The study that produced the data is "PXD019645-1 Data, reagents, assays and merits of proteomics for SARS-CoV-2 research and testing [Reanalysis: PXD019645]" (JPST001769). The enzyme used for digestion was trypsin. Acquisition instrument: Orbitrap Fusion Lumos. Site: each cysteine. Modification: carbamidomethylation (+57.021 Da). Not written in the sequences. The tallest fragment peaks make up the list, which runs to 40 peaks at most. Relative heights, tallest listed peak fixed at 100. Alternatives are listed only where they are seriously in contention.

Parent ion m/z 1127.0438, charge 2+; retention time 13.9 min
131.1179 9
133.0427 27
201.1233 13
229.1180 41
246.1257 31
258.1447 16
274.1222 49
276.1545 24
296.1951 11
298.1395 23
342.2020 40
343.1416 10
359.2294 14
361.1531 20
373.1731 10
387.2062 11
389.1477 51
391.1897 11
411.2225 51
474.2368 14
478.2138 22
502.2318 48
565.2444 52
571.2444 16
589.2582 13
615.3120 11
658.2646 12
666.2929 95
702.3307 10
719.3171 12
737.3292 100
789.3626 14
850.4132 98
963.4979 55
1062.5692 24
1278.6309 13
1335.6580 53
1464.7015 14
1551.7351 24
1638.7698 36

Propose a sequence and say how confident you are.
IDLCLSSEGSEVILATSSDEK
Reliability: confident, 99%

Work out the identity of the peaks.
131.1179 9 unassigned
133.0427 27 Imm-C(cam)
201.1233 13 a2
229.1180 41 b2
246.1257 31 int. LC-CO
258.1447 16 y2-H2O
274.1222 49 int. LC
276.1545 24 y2
296.1951 11 unassigned
298.1395 23 unassigned
342.2020 40 b3
343.1416 10 int. CLS-H2O
359.2294 14 unassigned
361.1531 20 int. CLS
373.1731 10 y3-H2O
387.2062 11 int. LCL
389.1477 51 int. DLC
391.1897 11 unassigned
411.2225 51 unassigned
474.2368 14 a4
478.2138 22 y4
502.2318 48 b4
565.2444 52 y5
571.2444 16 unassigned
589.2582 13 unassigned
615.3120 11 b5
658.2646 12 unassigned
666.2929 95 y6
702.3307 10 unassigned
719.3171 12 y7-H2O
737.3292 100 y7
789.3626 14 unassigned
850.4132 98 y8
963.4979 55 y9
1062.5692 24 y10
1278.6309 13 y12
1335.6580 53 y13
1464.7015 14 y14
1551.7351 24 y15
1638.7698 36 y16